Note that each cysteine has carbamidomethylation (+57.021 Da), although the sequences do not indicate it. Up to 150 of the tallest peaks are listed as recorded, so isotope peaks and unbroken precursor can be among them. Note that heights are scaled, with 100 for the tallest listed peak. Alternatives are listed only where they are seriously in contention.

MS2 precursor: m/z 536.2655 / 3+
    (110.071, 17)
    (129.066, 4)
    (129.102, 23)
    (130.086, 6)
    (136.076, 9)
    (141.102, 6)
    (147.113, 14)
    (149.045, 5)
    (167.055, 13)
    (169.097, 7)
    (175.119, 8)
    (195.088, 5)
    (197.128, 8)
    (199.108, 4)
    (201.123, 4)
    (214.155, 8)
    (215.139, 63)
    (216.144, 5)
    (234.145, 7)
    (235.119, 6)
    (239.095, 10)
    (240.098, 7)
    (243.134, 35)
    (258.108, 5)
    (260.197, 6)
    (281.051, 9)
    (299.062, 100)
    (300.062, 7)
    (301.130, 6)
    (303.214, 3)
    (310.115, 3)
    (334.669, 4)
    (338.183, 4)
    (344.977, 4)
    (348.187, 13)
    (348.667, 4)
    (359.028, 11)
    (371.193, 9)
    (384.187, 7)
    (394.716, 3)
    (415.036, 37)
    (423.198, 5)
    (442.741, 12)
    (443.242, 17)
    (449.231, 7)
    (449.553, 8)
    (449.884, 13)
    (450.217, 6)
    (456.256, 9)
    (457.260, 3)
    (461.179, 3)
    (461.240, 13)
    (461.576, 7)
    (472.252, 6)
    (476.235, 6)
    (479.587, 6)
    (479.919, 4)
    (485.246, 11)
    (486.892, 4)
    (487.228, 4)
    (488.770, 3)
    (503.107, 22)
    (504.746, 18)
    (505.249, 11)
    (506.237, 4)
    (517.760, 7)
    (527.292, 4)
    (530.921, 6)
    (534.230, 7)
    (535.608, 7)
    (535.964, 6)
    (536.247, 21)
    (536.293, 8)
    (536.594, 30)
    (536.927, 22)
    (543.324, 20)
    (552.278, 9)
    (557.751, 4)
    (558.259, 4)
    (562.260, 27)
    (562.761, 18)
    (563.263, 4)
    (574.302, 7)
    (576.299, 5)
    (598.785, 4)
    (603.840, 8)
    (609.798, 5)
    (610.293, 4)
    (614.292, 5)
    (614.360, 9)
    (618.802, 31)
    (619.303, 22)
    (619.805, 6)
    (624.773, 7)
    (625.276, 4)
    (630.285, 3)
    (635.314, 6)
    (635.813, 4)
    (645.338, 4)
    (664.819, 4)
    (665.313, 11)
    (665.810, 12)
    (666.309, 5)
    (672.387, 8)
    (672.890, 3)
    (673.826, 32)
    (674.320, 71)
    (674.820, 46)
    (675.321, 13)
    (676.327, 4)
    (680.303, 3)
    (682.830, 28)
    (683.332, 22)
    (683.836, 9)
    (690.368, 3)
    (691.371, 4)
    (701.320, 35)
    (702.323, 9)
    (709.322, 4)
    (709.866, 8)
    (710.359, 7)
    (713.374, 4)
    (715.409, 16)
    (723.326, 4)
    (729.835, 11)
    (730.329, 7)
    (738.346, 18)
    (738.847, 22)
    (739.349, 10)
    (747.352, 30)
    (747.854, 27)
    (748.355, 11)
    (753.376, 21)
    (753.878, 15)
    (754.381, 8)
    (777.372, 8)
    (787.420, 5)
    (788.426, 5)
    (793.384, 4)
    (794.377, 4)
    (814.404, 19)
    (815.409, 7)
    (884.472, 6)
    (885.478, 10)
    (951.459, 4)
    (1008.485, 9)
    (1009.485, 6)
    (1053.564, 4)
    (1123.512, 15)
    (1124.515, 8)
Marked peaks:
- 674.320: y12-NH3^2
- 215.139: a2
- 674.820: y12-NH3^2 isotope
- 243.134: b2
- 701.320: y6
- 673.826: y12-H2O^2
- 618.802: y11^2
- 747.352: y13^2
- 682.830: y12^2
- 562.260: y10^2
- 747.854: y13^2 isotope
- 129.102: y1-H2O
- 619.303: y11^2 isotope
- 738.847: y13-H2O^2 isotope
- 683.332: y12^2 isotope
- 814.404: y7
- 738.346: y13-H2O^2
- 562.761: y10^2 isotope
- 504.746: y9^2
- 110.071: immonium H
- 1123.512: y10
- 147.113: y1
- 675.321: y12-NH3^2 2nd isotope
- 348.187: y3
- 748.355: y13^2 2nd isotope
- 505.249: y9^2 isotope
- 485.246: y4
- 739.349: y13-H2O^2 2nd isotope
- 371.193: b3
- 702.323: y6 isotope
- 683.836: y12^2 2nd isotope
- 1008.485: y9
- 1124.515: y10 isotope
- 234.145: y2
- 815.409: y7 isotope
- 240.098: internal-EQ-H2O
- 130.086: y1-NH3
- 1009.485: y9 isotope
- 476.235: y8^2
- 619.805: y11^2 2nd isotope
- 423.198: internal-IDGH
- 614.292: y5
- 258.108: internal-EQ
- 216.144: a2 isotope
- 195.088: internal-GH
- 609.798: y11-H2O^2
- 201.123: internal-IS
- 338.183: internal-HIS
- 563.263: y10^2 2nd isotope
- 793.384: b7
- 951.459: y8
- 310.115: internal-DGH
Candidates:
1. LEQIDGHISEHNSK - 99%
Calculated monoisotopic mass: 1605.7747 Da
Matched intensity: 49%
Bonds covered: 13 of 13
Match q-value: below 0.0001
Organism: Mus musculus
Neutral mass: 1605.775 Da

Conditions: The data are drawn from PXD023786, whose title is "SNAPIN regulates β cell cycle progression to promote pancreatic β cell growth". The analysed material came from Mus musculus. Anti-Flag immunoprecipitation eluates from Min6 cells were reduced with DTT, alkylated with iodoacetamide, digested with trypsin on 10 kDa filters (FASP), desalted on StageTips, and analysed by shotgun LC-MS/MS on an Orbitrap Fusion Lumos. Sample conditions: strain: Min6; material: pancreatic beta cell line cells; treatment: anti-Flag pull-down; extract: Flag immunoprecipitation eluate. The digesting enzyme was trypsin. Instrument: Orbitrap Fusion Lumos, HCD.